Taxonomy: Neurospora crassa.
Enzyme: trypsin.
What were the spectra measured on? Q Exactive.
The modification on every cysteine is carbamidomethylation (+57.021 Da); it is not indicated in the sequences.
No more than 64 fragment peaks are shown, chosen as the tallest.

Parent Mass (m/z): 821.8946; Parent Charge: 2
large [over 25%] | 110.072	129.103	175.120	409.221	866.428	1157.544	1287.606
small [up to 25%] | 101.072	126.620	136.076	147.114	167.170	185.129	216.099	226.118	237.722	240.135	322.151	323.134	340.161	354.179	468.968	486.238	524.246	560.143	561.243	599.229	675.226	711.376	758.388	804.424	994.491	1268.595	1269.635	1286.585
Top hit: NNKEYQTQIDAYR (prob. 0.99)
Chemical formula: C70H107N21O25
Cleavages seen: 7 of 12
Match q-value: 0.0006
Measured neutral mass: 1641.775 Da
Order taken from the database: N1-K3, T7-I9, A11-Y12
Fragment assignments:
immonium Q	101.072
immonium Y	136.076
y1	175.120
b3-NH3	340.161
y3	409.221
b4	486.238
y4	524.246
y7	866.428
y8	994.491
y9	1157.544
y10-H2O	1268.595
y10	1286.585
b11-H2O	1287.606